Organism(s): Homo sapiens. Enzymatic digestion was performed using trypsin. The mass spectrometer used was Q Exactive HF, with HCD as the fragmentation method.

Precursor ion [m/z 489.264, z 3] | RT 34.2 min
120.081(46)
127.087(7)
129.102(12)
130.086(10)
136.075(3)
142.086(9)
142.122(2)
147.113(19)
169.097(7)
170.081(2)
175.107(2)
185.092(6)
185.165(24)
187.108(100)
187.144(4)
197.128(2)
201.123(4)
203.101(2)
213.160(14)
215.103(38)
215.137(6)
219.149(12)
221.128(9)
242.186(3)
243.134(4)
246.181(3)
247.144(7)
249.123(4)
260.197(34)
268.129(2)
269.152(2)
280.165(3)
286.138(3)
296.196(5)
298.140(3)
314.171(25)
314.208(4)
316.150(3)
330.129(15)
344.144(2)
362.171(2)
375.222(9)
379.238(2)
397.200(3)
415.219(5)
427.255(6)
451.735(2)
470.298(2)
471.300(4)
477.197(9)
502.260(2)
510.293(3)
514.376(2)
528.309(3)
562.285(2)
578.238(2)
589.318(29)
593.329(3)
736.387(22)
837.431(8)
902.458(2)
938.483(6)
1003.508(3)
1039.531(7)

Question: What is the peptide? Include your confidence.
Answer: DVVLTTTFVDDIK (99%)

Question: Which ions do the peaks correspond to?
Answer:
120.081 imm. F
129.102 y1-18
130.086 y1-17
147.113 y1
175.107 TT-28 internal
185.092 TT-18 internal
185.165 VL-28 internal
187.108 a2
187.144 LT-28 internal
197.128 LT-18 internal
203.101 TT internal
213.160 VL internal
215.103 b2
215.137 LT internal
219.149 FV-28 internal
221.128 TF-28 internal
242.186 y2-18
247.144 FV internal
249.123 TF internal
260.197 y2
296.196 VLT-18 internal
314.171 b3
314.208 VLT internal
330.129 VDD internal
344.144 DDI internal
362.171 FVD internal
375.222 y3
427.255 b4
477.197 FVDD internal
510.293 b5-18
589.318 y5
736.387 y6
837.431 y7
938.483 y8
1039.531 y9

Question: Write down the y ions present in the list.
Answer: y1, y2, y3, y5, y6, y7, y8 and y9.

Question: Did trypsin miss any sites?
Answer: Missed sites: 0.

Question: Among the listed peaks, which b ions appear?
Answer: b2, b3 and b4.